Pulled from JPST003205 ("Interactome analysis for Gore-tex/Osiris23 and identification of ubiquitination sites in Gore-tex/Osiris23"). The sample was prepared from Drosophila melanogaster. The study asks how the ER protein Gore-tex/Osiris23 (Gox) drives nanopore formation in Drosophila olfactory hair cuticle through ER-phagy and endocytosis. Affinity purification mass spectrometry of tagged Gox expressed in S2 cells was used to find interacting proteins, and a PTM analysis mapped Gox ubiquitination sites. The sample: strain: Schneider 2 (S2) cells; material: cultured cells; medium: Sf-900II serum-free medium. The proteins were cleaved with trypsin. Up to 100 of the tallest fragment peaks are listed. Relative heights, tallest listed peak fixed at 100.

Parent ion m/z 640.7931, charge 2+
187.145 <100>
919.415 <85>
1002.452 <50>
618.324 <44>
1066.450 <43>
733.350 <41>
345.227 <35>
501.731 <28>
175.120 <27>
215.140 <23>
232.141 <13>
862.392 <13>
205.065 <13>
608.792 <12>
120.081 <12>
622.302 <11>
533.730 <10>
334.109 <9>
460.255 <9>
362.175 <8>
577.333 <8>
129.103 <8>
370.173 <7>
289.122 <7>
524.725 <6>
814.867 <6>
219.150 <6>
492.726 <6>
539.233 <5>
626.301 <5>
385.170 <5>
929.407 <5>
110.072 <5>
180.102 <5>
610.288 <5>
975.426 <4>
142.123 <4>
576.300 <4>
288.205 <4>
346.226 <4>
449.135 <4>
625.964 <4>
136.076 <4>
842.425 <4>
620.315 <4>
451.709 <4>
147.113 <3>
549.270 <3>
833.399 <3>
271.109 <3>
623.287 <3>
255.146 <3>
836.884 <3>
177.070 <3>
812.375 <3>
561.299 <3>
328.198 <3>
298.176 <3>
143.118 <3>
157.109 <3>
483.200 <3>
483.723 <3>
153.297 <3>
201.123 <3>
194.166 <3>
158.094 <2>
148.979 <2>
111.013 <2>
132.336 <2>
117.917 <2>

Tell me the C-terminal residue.
Arginine, written R.

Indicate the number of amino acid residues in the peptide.
Residue count: 12.

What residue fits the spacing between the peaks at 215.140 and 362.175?
The step is 147.035; methionine (M) with oxidation has residue mass 147.035 and matches it.

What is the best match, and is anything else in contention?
{"TIM[Oxidation]GEDGTDIGR": "99%"}

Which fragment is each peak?
y1-H2O+	157.11
y1-NH3+	158.09
y1+	175.12
internal M[Oxidation]G-CO	177.07
a2+	187.15
internal M[Oxidation]G	205.07
b2+	215.14
y2+	232.14
b3-CH4SO+	298.18
y3-NH3+	328.20
internal M[Oxidation]GE	334.11
y3+	345.23
b3+	362.18
internal M[Oxidation]GED	449.14
y4+	460.26
y10-CH4SO++	501.73
y10-H2O++	524.73
y10++	533.73
y5+	561.30
parent-CH4SO++	608.79
y6+	618.32
y7+	733.35
y8+	862.39
y9+	919.42
y10-CH4SO+	1002.45
y10+	1066.45